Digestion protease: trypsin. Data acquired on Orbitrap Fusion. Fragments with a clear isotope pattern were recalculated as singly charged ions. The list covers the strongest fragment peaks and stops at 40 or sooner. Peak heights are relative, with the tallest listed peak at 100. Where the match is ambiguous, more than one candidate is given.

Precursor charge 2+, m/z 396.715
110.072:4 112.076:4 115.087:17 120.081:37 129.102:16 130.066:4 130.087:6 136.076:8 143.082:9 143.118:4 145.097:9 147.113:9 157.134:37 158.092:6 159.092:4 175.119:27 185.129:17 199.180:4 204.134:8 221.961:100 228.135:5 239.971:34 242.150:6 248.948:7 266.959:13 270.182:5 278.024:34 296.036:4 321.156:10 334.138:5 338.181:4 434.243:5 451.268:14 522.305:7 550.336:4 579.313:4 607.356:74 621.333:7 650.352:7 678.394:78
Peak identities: a2+ 115.087, immonium F 120.081, y1-H2O+ 129.102, y1-NH3+ 130.087, b2+ 143.082, y1+ 147.113, y2+ 204.134, y5+ 579.313, y6+ 650.352
Putative peptide: AAADFLGK (strong, 90%)
Mods: none
Chemical formula: C36H57N9O11
Matched intensity: 17%
Backbone bonds with an ion: 4 of 7
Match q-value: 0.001
Measured neutral mass: 791.415 Da